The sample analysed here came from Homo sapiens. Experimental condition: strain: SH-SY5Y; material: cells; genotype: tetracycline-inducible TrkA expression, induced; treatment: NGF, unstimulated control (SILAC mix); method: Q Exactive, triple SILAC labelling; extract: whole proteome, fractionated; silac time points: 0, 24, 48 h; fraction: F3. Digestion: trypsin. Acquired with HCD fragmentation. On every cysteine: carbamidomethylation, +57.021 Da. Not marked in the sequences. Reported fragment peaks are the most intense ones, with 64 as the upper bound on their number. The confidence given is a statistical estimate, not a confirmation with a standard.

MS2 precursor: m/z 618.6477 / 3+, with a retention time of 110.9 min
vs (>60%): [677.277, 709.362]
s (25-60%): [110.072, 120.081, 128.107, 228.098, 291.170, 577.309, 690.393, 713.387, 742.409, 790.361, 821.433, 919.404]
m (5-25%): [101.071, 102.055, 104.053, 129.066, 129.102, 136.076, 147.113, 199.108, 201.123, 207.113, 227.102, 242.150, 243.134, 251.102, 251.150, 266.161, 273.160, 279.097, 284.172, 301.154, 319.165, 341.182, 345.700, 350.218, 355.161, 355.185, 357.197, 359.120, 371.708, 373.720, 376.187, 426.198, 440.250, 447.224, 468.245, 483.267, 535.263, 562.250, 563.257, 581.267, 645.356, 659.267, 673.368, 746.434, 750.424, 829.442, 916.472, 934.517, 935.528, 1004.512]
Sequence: [+42.0106]-IYGADDIELLPEAQHK - confident, 99%
Modified residues: acetylation on the N-terminus
Formula: C83H128N20O28
Calculated monoisotopic mass: 1852.9207 Da
Mass error: +0.3 ppm
Explained intensity: 55%
Protein: C-1-tetrahydrofolate synthase, cytoplasmic (MTHFD1, P11586)
Taxon: Homo sapiens
Order taken from the database: I1-Y2, P11-E12, A13-Q14
Peak assignments: y1 147.113 | y2 284.172 | y4 483.267 | y6 709.362 | y6 2+ 355.185 | y8 935.528 | b2 319.165 | b3 376.187 | b4 447.224 | b5 562.250 | b6 677.277 | b7 790.361 | b8 919.404 | y1-H2O 129.102 | y2-H2O 266.161 | b2-H2O 301.154 | b6-H2O 659.267 | a1 128.107 | a2 291.170 | GA internal 129.066 | PE-CO internal 199.108 | PE internal 227.102 | IE internal 243.134 | GADD internal 359.120 | PEAQ internal 426.198 | PEAQH internal 563.257 | immonium Q 101.071 | immonium E 102.055 | immonium H 110.072 | immonium Y 136.076